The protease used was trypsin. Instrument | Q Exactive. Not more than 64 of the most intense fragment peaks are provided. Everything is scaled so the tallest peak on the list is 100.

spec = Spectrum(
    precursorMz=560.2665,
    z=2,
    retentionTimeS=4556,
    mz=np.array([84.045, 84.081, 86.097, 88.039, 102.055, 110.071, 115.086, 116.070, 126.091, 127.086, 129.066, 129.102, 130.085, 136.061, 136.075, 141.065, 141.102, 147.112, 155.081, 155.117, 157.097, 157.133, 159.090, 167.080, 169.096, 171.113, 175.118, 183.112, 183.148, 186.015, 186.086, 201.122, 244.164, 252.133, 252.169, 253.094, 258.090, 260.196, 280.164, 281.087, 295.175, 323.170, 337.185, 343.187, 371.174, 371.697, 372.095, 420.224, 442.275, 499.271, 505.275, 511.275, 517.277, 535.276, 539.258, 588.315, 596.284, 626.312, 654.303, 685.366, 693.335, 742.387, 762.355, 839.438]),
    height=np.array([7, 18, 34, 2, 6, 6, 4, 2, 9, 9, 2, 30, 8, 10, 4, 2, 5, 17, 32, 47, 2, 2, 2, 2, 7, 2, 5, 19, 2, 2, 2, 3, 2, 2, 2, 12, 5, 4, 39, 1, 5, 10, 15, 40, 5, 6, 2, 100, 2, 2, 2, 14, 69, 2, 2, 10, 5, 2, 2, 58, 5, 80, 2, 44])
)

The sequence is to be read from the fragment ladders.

Converting the precursor at m/z 560.2665 (2+) to neutral mass gives 1118.518 Da.

The y series goes from the C-terminus, and its starting value is water plus a proton (19.018):
y1 147.112: +128.094 = K
y2 260.196: +113.084 = L/I
y3 420.224: +160.028 = C(+57.02)
y4 517.277: +97.053 = P
y5 588.315: +71.038 = A
y6 685.366: +97.051 = P
y7 742.387: +57.021 = G
y8 839.438: +97.051 = P
From the final y ion to the full peptide (MH+): 280.09 = a stretch of undetermined residues

Result: {280.09}PGPAPC[Carbamidomethyl]LK, incomplete where a mass is shown. Read L as L or I.

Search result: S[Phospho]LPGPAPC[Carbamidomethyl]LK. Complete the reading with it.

280.09 Da is S[Phospho]L, whose residues add up to 280.082.
Calculated mass 1118.520 Da; observed 1118.518 Da.

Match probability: 0.99
Peak assignments: {"immonium K-NH3": 84.081, "immonium L/I": 86.097, "int. PG-CO": 127.086, "y1-H2O": 129.102, "y1-NH3": 130.085, "int. PA-CO": 141.102, "y1": 147.112, "int. PG": 155.081, "int. PA": 169.096, "b2-H3PO4": 183.112, "int. PGP": 252.133, "a2": 253.094, "int. PC[Carbamidomethyl]": 258.090, "y2": 260.196, "b3-H3PO4": 280.164, "b2": 281.087, "int. PGPA": 323.170, "b4-H3PO4": 337.185, "y6++": 343.187, "int. PC[Carbamidomethyl]L": 371.174, "y7++": 371.697, "y3": 420.224, "y4-H2O": 499.271, "b6-H3PO4": 505.275, "precursor-H3PO4++": 511.275, "y4": 517.277, "int. PAPC[Carbamidomethyl]L": 539.258, "y5": 588.315, "y6": 685.366, "y7": 742.387, "b8-H3PO4": 762.355, "y8": 839.438}